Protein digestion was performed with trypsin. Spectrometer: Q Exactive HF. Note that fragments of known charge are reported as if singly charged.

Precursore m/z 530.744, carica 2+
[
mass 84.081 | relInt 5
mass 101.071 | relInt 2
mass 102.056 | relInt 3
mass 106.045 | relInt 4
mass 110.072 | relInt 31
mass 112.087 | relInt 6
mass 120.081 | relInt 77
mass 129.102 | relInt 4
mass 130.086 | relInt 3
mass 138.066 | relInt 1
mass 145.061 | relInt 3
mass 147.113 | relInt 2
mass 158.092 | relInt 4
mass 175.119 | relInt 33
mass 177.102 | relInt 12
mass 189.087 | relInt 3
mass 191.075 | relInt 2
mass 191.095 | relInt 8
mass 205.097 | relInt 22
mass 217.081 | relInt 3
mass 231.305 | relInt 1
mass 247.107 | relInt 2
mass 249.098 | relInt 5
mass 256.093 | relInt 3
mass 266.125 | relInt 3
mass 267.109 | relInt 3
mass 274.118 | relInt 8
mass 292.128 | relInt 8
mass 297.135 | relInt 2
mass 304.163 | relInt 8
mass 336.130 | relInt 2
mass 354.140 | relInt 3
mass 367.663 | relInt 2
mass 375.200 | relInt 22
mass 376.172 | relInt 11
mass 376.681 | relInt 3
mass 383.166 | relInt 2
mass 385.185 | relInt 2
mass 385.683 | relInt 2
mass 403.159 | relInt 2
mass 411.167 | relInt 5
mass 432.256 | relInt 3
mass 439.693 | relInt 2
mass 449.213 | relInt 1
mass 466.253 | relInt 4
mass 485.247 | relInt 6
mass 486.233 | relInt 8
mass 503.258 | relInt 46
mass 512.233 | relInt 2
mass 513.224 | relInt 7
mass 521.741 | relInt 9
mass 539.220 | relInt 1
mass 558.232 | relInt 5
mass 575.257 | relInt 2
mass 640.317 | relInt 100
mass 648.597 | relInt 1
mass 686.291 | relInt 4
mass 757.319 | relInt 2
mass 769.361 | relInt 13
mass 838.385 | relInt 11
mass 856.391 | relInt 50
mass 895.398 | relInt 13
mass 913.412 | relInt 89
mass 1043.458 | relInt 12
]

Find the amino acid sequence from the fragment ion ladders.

The neutral mass of the precursor (m/z 530.744, 2+) is 1059.473 Da.

y fragments, read from the C-terminus, starting with one water and one proton (19.018):
y1 175.119: +156.101 = R
y2 304.163: +129.044 = E
y3 375.200: +71.037 = A
y4 503.258: +128.058 = Q
y5 640.317: +137.059 = H
y6 769.361: +129.044 = E
y7 856.391: +87.030 = S
y8 913.412: +57.021 = G
How far from the last y ion to MH+? 147.07 = F

The b ladder begins at 1.007 (a proton) and is read from the N-terminus:
b2 205.097: +204.090 = a gap that may be F + G (this step gives no order)
b3 292.128: +87.031 = S
b5 558.232: +266.104 = a gap that may be E + H (this step gives no order)
b6 686.291: +128.059 = Q
b7 757.319: +71.028 = A
Step from the last b ion to MH+ less water: 285.15 = a gap that may be E + R, or V + W (this step gives no order)

The matching peptide is FGSEHQAER; 1059.473 Da is its calculated mass.

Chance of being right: 99%
Fragment annotation:
y(1) 175.119
y(2) 304.163
y(3) 375.200
y(4) 503.258
y(5) 640.317
y(6) 769.361
y(6)++ 385.185
y(7) 856.391
y(8) 913.412
b(2) 205.097
b(3) 292.128
b(5) 558.232
b(6) 686.291
b(7) 757.319
y(1)-NH3 158.092
y(4)-H2O 485.247
y(4)-NH3 486.233
y(7)-H2O 838.385
y(8)-H2O 895.398
b(3)-H2O 274.118
b(4)-H2O 403.159
a(2) 177.102
precursor-H2O++ 521.741
internal-GS 145.061
internal-SE-CO 189.087
internal-SE 217.081
internal-EH-H2O 249.098
internal-HQ 266.125
internal-EH 267.109
internal-SEH-H2O 336.130
internal-SEH 354.140
imm(Q) 101.071
imm(E) 102.056
imm(H) 110.072
imm(R-NH3) 112.087
imm(F) 120.081